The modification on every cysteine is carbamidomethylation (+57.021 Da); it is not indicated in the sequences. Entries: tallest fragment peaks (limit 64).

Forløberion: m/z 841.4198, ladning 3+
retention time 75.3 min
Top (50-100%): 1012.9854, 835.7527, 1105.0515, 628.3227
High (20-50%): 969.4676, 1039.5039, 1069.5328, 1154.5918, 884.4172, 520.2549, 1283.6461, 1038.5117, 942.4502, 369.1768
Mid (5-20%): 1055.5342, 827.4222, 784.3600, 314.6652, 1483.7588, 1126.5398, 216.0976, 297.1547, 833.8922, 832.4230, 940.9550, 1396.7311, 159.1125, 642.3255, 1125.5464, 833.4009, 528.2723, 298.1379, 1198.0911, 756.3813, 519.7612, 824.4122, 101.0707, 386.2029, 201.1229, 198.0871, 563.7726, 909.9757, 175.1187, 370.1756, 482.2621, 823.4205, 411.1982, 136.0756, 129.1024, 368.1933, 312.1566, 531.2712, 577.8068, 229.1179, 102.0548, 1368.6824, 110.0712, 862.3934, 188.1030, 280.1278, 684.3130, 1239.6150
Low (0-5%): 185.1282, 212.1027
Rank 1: LAEEREVDLVEISPN[Deamidated]AQPPVCR
Estimated confidence: fairly confident
Chemical formula: C107H176N30O38S
Calculated monoisotopic mass: 2521.2483 Da
Matched intensity: 55%
Bonds covered: 13 of 21
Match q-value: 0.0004
From protein: Translation initiation factor IF-3 (infC, A0A6N2RVD3)
Position in protein: 56-77
Precursor neutral mass: 2521.238 Da
Residues the ladder does not order: L1-A2, E4-V7, P14-A16, P19-C21
Fragment assignments: 101.0707 immonium Q, 102.0548 immonium E, 175.1187 y_1, 185.1282 b_2, 201.1229 internal-IS, 229.1179 internal-EV, 297.1547 internal-AQP, 314.6652 y_5++, 519.7612 b_9-NH3++, 520.2549 y_9++, 528.2723 b_9++, 531.2712 y_4, 563.7726 y_10++, 577.8068 b_10++, 628.3227 y_5, 642.3255 b_11++, 756.3813 y_6, 827.4222 b_7, 835.7527 precursor-NH3+++, 942.4502 b_8, 1038.5117 b_9-NH3, 1039.5039 y_9, 1055.5342 b_9, 1105.0515 y_19++, 1126.5398 y_10, 1154.5918 b_10, 1239.6150 y_11, 1283.6461 b_11, 1396.7311 b_12, 1483.7588 b_13

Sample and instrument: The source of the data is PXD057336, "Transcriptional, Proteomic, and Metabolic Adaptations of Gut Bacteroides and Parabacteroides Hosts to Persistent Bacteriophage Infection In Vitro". The proteins had been digested by trypsin. The spectra come from Orbitrap Exploris 480, and fragmentation was by HCD.